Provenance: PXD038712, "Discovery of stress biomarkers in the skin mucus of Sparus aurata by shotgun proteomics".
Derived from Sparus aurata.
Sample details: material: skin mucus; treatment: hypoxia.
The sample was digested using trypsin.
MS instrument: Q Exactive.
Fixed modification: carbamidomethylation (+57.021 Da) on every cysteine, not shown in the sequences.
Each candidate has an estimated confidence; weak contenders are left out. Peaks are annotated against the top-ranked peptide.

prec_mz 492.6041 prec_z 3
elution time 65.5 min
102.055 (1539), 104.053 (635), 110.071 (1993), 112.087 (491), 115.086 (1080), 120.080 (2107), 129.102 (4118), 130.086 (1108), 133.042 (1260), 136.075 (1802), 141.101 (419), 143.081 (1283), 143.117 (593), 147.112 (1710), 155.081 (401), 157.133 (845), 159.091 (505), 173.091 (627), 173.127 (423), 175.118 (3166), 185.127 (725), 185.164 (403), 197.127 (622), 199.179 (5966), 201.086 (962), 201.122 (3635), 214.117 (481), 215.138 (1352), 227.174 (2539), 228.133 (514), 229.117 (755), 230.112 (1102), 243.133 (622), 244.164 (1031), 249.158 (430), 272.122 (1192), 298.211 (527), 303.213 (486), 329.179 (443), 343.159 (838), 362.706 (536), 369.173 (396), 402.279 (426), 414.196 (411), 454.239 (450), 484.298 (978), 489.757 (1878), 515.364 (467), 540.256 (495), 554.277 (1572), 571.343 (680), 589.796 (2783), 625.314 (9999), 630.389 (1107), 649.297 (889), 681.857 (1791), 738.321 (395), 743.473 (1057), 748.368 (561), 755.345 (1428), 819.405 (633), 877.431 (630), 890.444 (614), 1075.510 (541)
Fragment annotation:
  102.055 immonium E
  112.087 immonium R-NH3
  115.086 int AA-CO
  136.075 immonium Y
  143.081 int AA
  157.133 int LA-CO
  173.091 int AE-CO
  175.118 y1+
  185.127 int LA
  199.179 a2+
  201.086 int AE
  214.117 int AAA
  227.174 b2+
  228.133 int AVG
  272.122 int AAE
  298.211 b3+
  343.159 int AAEA
  454.239 y8++
  489.757 y9++
  554.277 y10++
  589.796 y11++
  625.314 y12++
  649.297 y5-NH3+
  681.857 y13++
  748.368 y6-NH3+
  819.405 y7-NH3+
  890.444 y8-NH3+
Shortlist:
#1 LLAAEAAAVGYRDR (99%)
Modifications: none
Molecular formula: C64H106N20O20
Precursor mass error: +0.8 ppm
Share of listed intensity explained: 56%
Bond coverage: 7 of 13
Protein: Desmoplakin b (LOC115591463, A0A671W225)
Position in protein: 3520-3533
Species: Sparus aurata
Observed mass: 1474.790 Da